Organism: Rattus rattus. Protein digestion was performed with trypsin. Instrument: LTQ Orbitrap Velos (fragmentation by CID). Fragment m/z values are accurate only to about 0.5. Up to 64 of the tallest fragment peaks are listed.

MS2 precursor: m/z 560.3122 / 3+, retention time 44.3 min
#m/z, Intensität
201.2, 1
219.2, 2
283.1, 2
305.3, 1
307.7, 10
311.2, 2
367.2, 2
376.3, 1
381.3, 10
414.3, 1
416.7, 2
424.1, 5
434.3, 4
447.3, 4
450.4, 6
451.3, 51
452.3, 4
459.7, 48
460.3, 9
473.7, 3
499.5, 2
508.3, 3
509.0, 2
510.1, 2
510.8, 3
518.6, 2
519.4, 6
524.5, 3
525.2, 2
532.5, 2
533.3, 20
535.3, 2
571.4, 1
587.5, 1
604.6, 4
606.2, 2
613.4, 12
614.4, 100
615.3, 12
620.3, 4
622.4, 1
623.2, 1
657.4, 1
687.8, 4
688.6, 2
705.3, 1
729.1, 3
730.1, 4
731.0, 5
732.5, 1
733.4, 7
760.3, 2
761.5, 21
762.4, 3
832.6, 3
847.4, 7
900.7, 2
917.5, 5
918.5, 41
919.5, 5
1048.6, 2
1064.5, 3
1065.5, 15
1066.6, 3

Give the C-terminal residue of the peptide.
That is lysine (K).

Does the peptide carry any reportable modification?
Yes, this peptide carries an iTRAQ 8-plex tag on the N-terminus and an iTRAQ 8-plex tag on K9.

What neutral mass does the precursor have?
1677.915 Da, i.e. (m/z − 1.00728) × 3.

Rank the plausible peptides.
{"(itraq8)-EEGLNAFYK(itraq8)": 0.99}

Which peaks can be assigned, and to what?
{"y2++": 307.7, "b4++": 367.2, "y3++": 381.3, "y1": 451.3, "y1 isotope": 452.3, "b6++": 459.7, "b7++": 533.3, "y2": 614.4, "y2 isotope": 615.3, "b3": 620.3, "b4": 733.4, "y3": 761.5, "y3 isotope": 762.4, "y4": 832.6, "b5": 847.4, "b6": 918.5, "b6 isotope": 919.5, "b7": 1065.5, "b7 isotope": 1066.6}